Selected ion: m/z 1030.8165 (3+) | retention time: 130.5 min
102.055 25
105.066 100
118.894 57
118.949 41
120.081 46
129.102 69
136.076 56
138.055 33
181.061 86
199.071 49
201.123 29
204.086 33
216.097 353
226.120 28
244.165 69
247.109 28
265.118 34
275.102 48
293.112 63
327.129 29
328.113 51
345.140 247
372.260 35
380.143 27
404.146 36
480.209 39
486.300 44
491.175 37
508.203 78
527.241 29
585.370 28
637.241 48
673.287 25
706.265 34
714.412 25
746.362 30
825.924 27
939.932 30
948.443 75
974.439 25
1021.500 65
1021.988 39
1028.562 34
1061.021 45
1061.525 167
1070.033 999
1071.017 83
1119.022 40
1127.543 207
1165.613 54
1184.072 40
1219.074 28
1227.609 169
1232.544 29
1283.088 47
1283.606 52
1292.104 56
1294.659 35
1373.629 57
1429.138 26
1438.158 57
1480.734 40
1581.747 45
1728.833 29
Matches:
1. SQEYESIDPGQQFTWEHSNLEVNKPK (confidence 0.99)
Monoisotopic mass: 3089.4367 Da | Share of listed intensity explained: 80% | Bonds covered: 18 of 25 | Neutral mass: 3089.428 Da | Specificity: one end was not made by the enzyme | Order not shown by the fragments: S1-Q2, G10-Q12, F13-T14, S18-L20, P25-K26
Fragment assignments:
| m/z | ion |
|---|---|
| 244.165 | y2 |
| 372.260 | y3 |
| 486.300 | y4 |
| 585.370 | y5 |
| 714.412 | y6 |
| 1028.562 | y9 |
| 1165.613 | y10 |
| 1294.659 | y11 |
| 1480.734 | y12 |
| 1728.833 | y14 |
| 1021.500 | y17^2 |
| 1070.033 | y18^2 |
| 1127.543 | y19^2 |
| 1184.072 | y20^2 |
| 1227.609 | y21^2 |
| 1292.104 | y22^2 |
| 1373.629 | y23^2 |
| 1438.158 | y24^2 |
| 216.097 | b2 |
| 345.140 | b3 |
| 508.203 | b4 |
| 637.241 | b5 |
| 129.102 | y1-H2O |
| 1061.021 | y18-H2O^2 |
| 1061.525 | y18-NH3^2 |
| 1119.022 | y19-NH3^2 |
| 1219.074 | y21-NH3^2 |
| 1283.606 | y22-NH3^2 |
| 199.071 | b2-NH3 |
| 327.129 | b3-H2O |
| 328.113 | b3-NH3 |
| 491.175 | b4-NH3 |
| 706.265 | b6-H2O |
| 480.209 | a4 |
| 201.123 | SI internal |
| 265.118 | EY-CO internal |
| 275.102 | EY-H2O internal |
| 293.112 | EY internal |
| 380.143 | YES internal |
| 102.055 | Imm-E |
| 120.081 | Imm-F |
| 136.076 | Imm-Y |

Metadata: The biological material was derived from Homo sapiens. Experimental condition: material: brain; extract: sarkosyl-insoluble fraction; method: label-free LC-MS/MS, Q Exactive Plus. Digested with trypsin. Ion dissociation was performed by HCD.